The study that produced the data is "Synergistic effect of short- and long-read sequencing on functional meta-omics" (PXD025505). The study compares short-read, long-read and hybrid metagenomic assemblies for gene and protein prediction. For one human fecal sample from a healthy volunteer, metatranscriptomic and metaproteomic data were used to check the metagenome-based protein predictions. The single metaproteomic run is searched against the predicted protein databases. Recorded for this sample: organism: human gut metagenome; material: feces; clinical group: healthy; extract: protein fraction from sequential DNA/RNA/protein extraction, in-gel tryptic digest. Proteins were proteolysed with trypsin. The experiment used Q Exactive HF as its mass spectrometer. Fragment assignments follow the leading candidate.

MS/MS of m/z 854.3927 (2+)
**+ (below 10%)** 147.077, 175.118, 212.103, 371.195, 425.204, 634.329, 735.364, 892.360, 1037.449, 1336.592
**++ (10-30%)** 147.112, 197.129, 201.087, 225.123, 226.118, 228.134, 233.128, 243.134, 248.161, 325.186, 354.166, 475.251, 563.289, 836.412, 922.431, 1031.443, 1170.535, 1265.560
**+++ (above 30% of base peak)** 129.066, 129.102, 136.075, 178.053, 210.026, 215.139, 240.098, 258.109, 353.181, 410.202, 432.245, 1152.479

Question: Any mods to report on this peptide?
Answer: Yes, record carbamidomethylation on C9.

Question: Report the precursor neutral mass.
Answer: A neutral mass of 1706.771 Da follows from (m/z − 1.00728) × 2.

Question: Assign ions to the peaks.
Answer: 129.102 (y1-18); 147.112 (y1); 215.139 (a2); 225.123 (b2-18); 240.098 (internal GEA-18); 243.134 (b2); 258.109 (internal GEA); 354.166 (b3-18); 425.204 (b4-18); 475.251 (y5); 922.431 (y9); 1037.449 (y10); 1152.479 (y11); 1265.560 (y12); 1336.592 (y13)

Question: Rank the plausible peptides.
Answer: ELEALDDSC[+57.0215]TVGEAAK, near certain, 99%

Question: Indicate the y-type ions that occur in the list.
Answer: y1, y5, y9, y10, y11, y12 and y13.

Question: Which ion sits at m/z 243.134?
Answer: m/z 243.134 is b2: the first 2 residues (EL), charge 1+.

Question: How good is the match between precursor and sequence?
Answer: Compared with the calculated m/z (854.3907), the error amounts to +2.3 ppm.